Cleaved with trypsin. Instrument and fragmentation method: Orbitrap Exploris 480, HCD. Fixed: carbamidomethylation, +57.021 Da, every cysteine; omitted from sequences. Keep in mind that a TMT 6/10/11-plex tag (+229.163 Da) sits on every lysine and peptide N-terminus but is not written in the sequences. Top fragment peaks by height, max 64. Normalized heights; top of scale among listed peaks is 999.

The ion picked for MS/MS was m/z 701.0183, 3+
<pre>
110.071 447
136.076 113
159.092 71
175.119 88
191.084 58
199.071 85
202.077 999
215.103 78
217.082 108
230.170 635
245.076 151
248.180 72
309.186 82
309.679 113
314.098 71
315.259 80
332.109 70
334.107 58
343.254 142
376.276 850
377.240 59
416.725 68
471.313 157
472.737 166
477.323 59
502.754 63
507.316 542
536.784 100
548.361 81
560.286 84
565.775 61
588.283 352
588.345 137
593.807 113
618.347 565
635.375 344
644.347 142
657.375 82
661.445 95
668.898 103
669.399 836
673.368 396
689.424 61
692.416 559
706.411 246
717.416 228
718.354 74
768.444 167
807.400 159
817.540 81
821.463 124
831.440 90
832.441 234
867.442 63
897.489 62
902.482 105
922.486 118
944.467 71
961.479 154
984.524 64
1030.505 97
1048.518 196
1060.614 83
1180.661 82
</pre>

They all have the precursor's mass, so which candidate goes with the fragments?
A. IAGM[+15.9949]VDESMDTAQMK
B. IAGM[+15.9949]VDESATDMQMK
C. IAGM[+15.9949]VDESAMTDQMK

Answer: A
Match counts for b and y ions: 12 for A, 10 for B and 10 for C.

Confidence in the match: very high
Fragment ions: y1 = 376.276, tag ion = 230.170, b4 = 618.347, y2 = 507.316, y3 = 635.375, y4 = 706.411, b6 = 832.441, b5 = 717.416, b8 = 1048.518, b6-CH4SO = 768.444, b3 = 471.313, b7 = 961.479, b1 = 343.254, y6 = 922.486, y3-NH3(2+) = 309.679, b8-H2O = 1030.505, a1 = 315.259, int. DES-H2O = 314.098, int. DES = 332.109, b8-CH4SO = 984.524, b7-CH4SO = 897.489, a5 = 689.424, int. SMD = 334.107